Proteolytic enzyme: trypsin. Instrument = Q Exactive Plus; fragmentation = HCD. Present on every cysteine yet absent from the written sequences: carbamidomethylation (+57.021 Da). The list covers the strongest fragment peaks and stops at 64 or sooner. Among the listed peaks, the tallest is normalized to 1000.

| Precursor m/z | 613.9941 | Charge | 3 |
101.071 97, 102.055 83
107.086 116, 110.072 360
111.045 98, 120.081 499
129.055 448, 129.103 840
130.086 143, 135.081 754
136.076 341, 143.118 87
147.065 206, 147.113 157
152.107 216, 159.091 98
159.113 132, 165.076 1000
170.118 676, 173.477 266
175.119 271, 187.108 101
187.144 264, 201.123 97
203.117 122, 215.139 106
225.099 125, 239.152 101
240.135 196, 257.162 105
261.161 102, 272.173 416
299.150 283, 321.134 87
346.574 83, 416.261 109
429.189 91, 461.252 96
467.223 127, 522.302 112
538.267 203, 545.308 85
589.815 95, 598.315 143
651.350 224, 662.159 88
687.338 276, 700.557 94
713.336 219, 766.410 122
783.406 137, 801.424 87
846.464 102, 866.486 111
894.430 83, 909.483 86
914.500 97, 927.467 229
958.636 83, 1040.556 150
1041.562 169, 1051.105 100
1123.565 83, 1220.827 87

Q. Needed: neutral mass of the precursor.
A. 1838.960 Da; that is (m/z − 1.00728) times 3.

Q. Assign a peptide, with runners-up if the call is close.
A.
* KQSVEDILK[hydroxyisobutyryl]DHWQK: 0.90

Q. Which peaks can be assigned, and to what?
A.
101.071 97 immonium Q, 102.055 83 immonium E
107.086 116 ?, 110.072 360 immonium H
111.045 98 ?, 120.081 499 b2-H2O++
129.055 448 ?, 129.103 840 y1-H2O
130.086 143 y1-NH3, 135.081 754 ?
136.076 341 ?, 143.118 87 ?
147.065 206 ?, 147.113 157 y1
152.107 216 ?, 159.091 98 immonium W
159.113 132 ?, 165.076 1000 ?
170.118 676 ?, 173.477 266 ?
175.119 271 ?, 187.108 101 ?
187.144 264 ?, 201.123 97 ?
203.117 122 ?, 215.139 106 ?
225.099 125 ?, 239.152 101 b2-H2O
240.135 196 b2-NH3, 257.162 105 b2
261.161 102 ?, 272.173 416 ?
299.150 283 ?, 321.134 87 ?
346.574 83 ?, 416.261 109 ?
429.189 91 ?, 461.252 96 y3
467.223 127 int(K[hydroxyisobutyryl]DH), 522.302 112 ?
538.267 203 ?, 545.308 85 ?
589.815 95 ?, 598.315 143 y4
651.350 224 ?, 662.159 88 ?
687.338 276 b6, 700.557 94 ?
713.336 219 y5, 766.410 122 ?
783.406 137 b12++, 801.424 87 ?
846.464 102 ?, 866.486 111 ?
894.430 83 ?, 909.483 86 ?
914.500 97 ?, 927.467 229 y6
958.636 83 ?, 1040.556 150 y7
1041.562 169 y7 M+1, 1051.105 100 ?
1123.565 83 ?, 1220.827 87 ?

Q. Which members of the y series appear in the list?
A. y1, y3, y4, y5, y6 and y7.

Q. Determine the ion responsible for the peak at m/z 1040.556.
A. m/z 1040.556 represents y7, namely the last 7 residues (LKDHWQK), charge 1+.

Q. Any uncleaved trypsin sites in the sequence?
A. 1 (after K1).

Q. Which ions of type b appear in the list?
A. b2, b6 and b12.